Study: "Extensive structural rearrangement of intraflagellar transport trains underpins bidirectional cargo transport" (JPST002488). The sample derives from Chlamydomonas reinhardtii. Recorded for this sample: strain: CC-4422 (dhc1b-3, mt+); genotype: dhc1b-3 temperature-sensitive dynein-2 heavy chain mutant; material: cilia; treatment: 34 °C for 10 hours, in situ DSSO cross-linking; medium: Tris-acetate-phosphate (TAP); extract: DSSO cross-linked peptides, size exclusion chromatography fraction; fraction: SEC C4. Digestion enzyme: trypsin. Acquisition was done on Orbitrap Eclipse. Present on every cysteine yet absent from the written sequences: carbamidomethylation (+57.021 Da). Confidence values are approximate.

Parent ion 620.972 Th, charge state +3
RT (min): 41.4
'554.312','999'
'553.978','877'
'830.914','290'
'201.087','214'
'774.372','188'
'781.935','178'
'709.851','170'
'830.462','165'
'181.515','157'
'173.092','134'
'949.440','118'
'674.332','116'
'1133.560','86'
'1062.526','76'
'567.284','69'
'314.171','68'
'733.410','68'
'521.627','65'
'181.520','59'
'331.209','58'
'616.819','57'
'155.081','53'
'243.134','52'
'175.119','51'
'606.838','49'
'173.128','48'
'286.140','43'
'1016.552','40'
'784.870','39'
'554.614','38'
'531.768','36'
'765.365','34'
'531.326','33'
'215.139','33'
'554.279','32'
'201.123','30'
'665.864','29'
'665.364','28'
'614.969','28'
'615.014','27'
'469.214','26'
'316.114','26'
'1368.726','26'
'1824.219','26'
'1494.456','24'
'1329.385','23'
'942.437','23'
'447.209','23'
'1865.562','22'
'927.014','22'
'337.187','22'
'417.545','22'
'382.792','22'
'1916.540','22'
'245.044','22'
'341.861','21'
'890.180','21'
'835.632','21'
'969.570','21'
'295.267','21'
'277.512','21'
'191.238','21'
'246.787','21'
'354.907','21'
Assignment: AELEADVALCEEKLDR
Conf.: very strong, 99%
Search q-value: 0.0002
Protein: Uncharacterized protein (CHLRE_12g555950v5, A0A2K3D5V4)
Protein positions: 3487-3502
Organism: Chlamydomonas reinhardtii
Marked peaks:
- 830.914: y(14)^2+
- 201.087: b(2)
- 774.372: y(13)^2+
- 709.851: y(12)^2+
- 173.092: a(2)
- 949.440: y(7)
- 674.332: y(11)^2+
- 1133.560: y(9)
- 1062.526: y(8)
- 567.284: y(9)^2+
- 314.171: b(3)
- 616.819: y(10)^2+
- 175.119: y(1)
- 286.140: internal ADV
- 554.614: y(14)^3+ iso1
- 531.768: y(8)^2+
- 765.365: y(13)-H2O^2+
- 531.326: y(4)
- 554.279: y(14)^3+
- 614.969: precursor-H2O^3+
- 316.114: internal EAD